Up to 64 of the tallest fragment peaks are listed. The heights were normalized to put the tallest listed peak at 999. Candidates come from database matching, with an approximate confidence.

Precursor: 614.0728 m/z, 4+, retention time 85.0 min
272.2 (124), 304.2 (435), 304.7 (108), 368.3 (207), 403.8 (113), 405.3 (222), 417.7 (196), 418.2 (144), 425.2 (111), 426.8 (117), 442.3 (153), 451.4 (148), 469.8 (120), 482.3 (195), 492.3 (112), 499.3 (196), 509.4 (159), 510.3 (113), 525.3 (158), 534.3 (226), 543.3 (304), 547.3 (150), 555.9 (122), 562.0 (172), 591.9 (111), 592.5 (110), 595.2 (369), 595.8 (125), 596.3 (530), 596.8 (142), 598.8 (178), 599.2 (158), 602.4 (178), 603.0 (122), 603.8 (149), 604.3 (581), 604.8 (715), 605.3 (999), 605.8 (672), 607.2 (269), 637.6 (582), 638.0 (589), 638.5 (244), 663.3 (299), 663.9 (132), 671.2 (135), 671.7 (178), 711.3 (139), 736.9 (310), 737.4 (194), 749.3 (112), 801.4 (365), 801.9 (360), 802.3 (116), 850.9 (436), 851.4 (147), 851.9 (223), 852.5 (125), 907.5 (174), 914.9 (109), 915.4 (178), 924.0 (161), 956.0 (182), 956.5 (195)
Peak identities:
  607.2 y2
  304.2 y2 2+
  598.8 y7 2+
  663.3 y8 2+
  736.9 y9 2+
  801.4 y10 2+
  850.9 y11 2+
  907.5 y12 2+
  605.3 y12 3+
  956.0 y13 2+
  638.0 y13 3+
  442.3 b1
  543.3 b2
  272.2 b2 2+
  426.8 b5 2+
  924.0 b13 2+
Proposed sequence: [iTRAQ8plex]-HTPLVEFEEEESDK[iTRAQ8plex]R
How sure: high, 99%
Alternative assignments: none close
PTMs: an iTRAQ 8-plex tag on the N-terminus and an iTRAQ 8-plex tag on K14 | Chemical formula: C93[13C]14H169N27[15N]2O36 | Monoisotopic mass: 2452.2695 Da | Matched intensity: 34% | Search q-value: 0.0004 | Organism: Homo sapiens | Observed mass: 2452.262 Da

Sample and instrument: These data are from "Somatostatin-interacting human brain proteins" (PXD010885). The sample derives from Homo sapiens. Conditions of this sample: material: brain frontal lobe extract; clinical group: non-dementia postmortem; extract: streptavidin affinity capture eluate with biotinylated somatostatin peptide baits; mixed baits: SST28, SST14, SST14Δ7–10 control. The protease here was trypsin. Instrument: Orbitrap Fusion ETD; fragmentation: CID. MS2 resolution: low (0.5 m/z tolerance).